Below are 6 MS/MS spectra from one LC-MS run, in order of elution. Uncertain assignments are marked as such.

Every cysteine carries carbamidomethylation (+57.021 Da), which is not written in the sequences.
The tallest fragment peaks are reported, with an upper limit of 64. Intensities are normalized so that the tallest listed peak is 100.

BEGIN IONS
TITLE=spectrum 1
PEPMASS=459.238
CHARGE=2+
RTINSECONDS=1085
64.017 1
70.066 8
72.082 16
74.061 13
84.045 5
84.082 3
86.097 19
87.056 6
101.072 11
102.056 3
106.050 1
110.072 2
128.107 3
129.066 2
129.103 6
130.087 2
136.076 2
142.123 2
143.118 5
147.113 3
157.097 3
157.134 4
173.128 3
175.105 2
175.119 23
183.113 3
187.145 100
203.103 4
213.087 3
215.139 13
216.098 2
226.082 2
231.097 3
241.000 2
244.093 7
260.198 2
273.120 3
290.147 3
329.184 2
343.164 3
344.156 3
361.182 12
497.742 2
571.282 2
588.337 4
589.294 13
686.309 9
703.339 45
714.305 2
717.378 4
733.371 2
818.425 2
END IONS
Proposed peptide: TLNEVADR
Estimated confidence: 99%
Bond coverage: 5 of 7
Residues whose order the peaks leave open: T1-L2, E4-V5
Ion assignments:
mz,ion
72.082,immonium V
74.061,a1
84.045,immonium E-H2O
86.097,immonium L/I
87.056,immonium N
102.056,immonium E
175.119,y1
187.145,a2
215.139,b2
216.098,internal-NE-CO
226.082,internal-NE-H2O
244.093,internal-NE
273.120,y2-NH3
290.147,y2
329.184,b3
343.164,y6-H2O 2+
344.156,y3-NH3
361.182,y3
571.282,y5-H2O
589.294,y5
686.309,y6-NH3
703.339,y6

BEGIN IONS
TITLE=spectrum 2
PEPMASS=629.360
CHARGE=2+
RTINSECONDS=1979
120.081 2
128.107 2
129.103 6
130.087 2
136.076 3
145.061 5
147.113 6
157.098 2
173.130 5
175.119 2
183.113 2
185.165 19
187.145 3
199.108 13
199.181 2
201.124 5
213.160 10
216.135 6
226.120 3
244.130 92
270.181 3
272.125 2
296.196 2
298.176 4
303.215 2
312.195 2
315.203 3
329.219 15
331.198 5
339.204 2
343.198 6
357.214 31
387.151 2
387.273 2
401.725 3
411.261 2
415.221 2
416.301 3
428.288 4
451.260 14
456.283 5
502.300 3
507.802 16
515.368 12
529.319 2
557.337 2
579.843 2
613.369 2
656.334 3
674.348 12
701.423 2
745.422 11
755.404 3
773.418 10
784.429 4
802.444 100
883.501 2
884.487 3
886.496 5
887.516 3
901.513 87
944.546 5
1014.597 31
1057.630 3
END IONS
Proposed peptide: no peptide assigned
Seems to contain ions of: VTLGSVELKPSK/2 at m/z 629.38, with y1 147.113, b2 201.124, y3 331.198, y6 701.423, y8 887.516, y9 944.546, y10 1057.630

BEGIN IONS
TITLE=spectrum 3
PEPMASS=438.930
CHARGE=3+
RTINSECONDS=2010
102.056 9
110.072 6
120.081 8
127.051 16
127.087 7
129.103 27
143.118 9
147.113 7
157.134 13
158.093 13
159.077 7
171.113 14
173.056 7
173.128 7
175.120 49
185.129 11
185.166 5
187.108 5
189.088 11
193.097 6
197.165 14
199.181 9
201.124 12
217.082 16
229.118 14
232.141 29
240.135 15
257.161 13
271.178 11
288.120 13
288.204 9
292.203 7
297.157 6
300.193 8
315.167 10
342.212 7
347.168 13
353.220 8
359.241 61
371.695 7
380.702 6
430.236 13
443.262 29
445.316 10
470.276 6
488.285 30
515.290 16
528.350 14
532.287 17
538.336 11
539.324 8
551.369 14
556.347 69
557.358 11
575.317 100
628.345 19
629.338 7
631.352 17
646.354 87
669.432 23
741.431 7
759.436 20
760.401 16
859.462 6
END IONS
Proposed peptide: KQSVILASEALR
Estimated confidence: 99%
Bond coverage: 9 of 11
From protein: Band 7 domain-containing protein (FUG_LOCUS89535, A0A2H3H408)
Residues whose order the peaks leave open: K1-Q2, S3-V4
Ion assignments:
mz,ion
102.056,immonium E
157.134,internal-LA-CO
158.093,y1-NH3
159.077,internal-AS
175.120,y1
185.129,internal-LA
187.108,internal-SV
189.088,internal-SE-CO
217.082,internal-SE
240.135,b2-NH3
257.161,b2
271.178,y2-NH3
288.120,internal-ASE
288.204,y2
300.193,internal-SVI
315.167,y6-NH3 2+
342.212,y3-NH3
359.241,y3
443.262,b4
470.276,y4-H2O
488.285,y4
528.350,a5
538.336,b5-H2O
539.324,b5-NH3
556.347,b5
575.317,y5
628.345,y6-H2O
646.354,y6
669.432,b6
741.431,y7-H2O
759.436,y7

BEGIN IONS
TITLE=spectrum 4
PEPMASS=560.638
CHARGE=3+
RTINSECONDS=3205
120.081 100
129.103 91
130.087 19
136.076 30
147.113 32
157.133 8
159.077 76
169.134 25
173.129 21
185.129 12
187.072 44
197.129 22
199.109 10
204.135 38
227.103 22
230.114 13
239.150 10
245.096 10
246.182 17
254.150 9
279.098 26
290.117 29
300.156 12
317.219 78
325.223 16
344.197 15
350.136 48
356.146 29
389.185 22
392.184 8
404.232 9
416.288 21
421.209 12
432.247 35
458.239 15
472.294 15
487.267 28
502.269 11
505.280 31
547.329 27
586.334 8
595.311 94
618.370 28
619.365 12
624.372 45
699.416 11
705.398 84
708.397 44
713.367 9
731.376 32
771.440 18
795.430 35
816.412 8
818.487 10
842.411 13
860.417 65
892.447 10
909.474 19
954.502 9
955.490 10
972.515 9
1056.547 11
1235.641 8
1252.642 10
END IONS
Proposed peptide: DALKPVFNSLYDAVK
Estimated confidence: 99%
Bond coverage: 11 of 14
From protein: Ketol-acid reductoisomerase, mitochondrial (FUG_LOCUS35183, A0A4E9E472)
Residues whose order the peaks leave open: D1-A2, K4-V6
Ion assignments:
mz,ion
120.081,immonium F
129.103,y1-H2O
130.087,y1-NH3
136.076,immonium Y
147.113,y1
157.133,internal-AL-CO
159.077,a2
169.134,internal-PV-CO
185.129,internal-AL
187.072,b2
197.129,internal-PV
246.182,y2
254.150,b5-H2O 2+
279.098,internal-YD
300.156,b3
317.219,y3
325.223,internal-KPV
344.197,internal-PVF
350.136,internal-YDA
392.184,internal-LYD
432.247,y4
458.239,internal-PVFN
472.294,internal-KPVF
595.311,y5
624.372,b6
708.397,y6
771.440,b7
795.430,y7
892.447,y8-NH3
909.474,y8
954.502,b9-H2O
955.490,b9-NH3
972.515,b9
1056.547,y9
1235.641,y11-NH3
Apparently also in the isolation window: KQFTPEEISAMVLGK/3 at m/z 559.97, with y2 204.135, b3 404.232, y4 416.288, b4 505.280, y5 547.329, y6 618.370, y7 705.398, b6 731.376, y8 818.487, b7 860.417

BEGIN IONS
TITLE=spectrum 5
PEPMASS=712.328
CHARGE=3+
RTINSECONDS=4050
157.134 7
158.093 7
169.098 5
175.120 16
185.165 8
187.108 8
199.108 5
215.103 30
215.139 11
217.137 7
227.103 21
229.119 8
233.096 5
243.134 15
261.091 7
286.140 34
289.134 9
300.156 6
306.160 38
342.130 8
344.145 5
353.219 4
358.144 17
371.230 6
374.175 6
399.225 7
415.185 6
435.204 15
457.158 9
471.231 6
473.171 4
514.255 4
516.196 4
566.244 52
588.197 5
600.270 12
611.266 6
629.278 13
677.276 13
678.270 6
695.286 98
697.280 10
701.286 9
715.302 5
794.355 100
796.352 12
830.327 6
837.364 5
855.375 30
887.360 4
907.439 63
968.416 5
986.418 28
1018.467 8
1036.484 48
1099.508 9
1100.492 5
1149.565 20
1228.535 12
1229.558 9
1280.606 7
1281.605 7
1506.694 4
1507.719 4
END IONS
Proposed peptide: VDAIDDPEMLELVEMEMR
Estimated confidence: 99%
Bond coverage: 15 of 17
From protein: Elongation factor Tu (FUG_LOCUS122190, A0A2H3HLZ4)
Residues whose order the peaks leave open: V1-D2, P7-E8
Ion assignments:
mz,ion
158.093,y1-NH3
175.120,y1
187.108,a2
199.108,internal-PE-CO
215.103,b2
215.139,internal-LE-CO
227.103,internal-PE
229.119,internal-ID
233.096,internal-EM-CO
243.134,internal-LE
261.091,internal-EM
286.140,b3
289.134,y2-NH3
300.156,internal-DAI
306.160,y2
342.130,internal-DPE
344.145,internal-IDD
358.144,internal-PEM
371.230,a4
374.175,internal-EML
399.225,b4
415.185,internal-DAID
435.204,y3
457.158,internal-DDPE
471.231,internal-PEML
473.171,internal-DPEM
514.255,b5
566.244,y4
600.270,internal-PEMLE
611.266,b6-H2O
629.278,b6
677.276,y5-H2O
695.286,y5
794.355,y6
837.364,b8-H2O
855.375,b8
907.439,y7
986.418,b9
1036.484,y8
1099.508,b10
1149.565,y9
1228.535,b11
1280.606,y10
1281.605,y10 isotope
1506.694,y12

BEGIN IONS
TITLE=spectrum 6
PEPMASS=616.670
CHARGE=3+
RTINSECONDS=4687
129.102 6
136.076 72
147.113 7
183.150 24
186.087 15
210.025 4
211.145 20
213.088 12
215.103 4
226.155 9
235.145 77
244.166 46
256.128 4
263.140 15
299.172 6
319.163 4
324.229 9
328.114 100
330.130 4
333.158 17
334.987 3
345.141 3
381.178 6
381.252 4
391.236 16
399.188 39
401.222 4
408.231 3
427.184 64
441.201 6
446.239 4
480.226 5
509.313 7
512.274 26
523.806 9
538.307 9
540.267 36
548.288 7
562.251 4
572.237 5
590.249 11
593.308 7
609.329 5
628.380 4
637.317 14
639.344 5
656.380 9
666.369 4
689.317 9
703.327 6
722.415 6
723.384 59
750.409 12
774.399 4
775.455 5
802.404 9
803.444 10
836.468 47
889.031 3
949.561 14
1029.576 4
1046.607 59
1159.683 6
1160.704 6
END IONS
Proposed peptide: YVPDDVLPLIGQFFPK
Estimated confidence: 99%
Bond coverage: 12 of 15
Residues whose order the peaks leave open: Y1-V2, P3-D5
Ion assignments:
mz,ion
129.102,y1-H2O
136.076,immonium Y
147.113,y1
183.150,internal-LP-CO
186.087,internal-GQ
211.145,internal-LP
213.088,internal-PD
215.103,internal-DV
226.155,y2-H2O
235.145,a2
244.166,y2
263.140,b2
299.172,internal-IGQ
324.229,internal-LPL
328.114,internal-PDD
330.130,internal-DDV
333.158,internal-GQF
381.252,internal-PLIG
391.236,y3
427.184,internal-VPDD
446.239,internal-IGQF
480.226,internal-GQFF
509.313,internal-PLIGQ
523.806,y9 2+
538.307,y4
540.267,internal-PDDVL
562.251,a5
572.237,b5-H2O
590.249,b5
637.317,internal-PDDVLP
656.380,internal-PLIGQF
666.369,y5
689.317,b6
723.384,y6
802.404,b7
836.468,y7
949.561,y8
1029.576,y9-NH3
1046.607,y9
1159.683,y10

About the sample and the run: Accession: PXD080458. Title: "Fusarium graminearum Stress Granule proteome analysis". The material is from Fusarium graminearum. Experimental condition: extract: stress granule-enriched fraction. Protease used: trypsin. Instrument used: Q Exactive.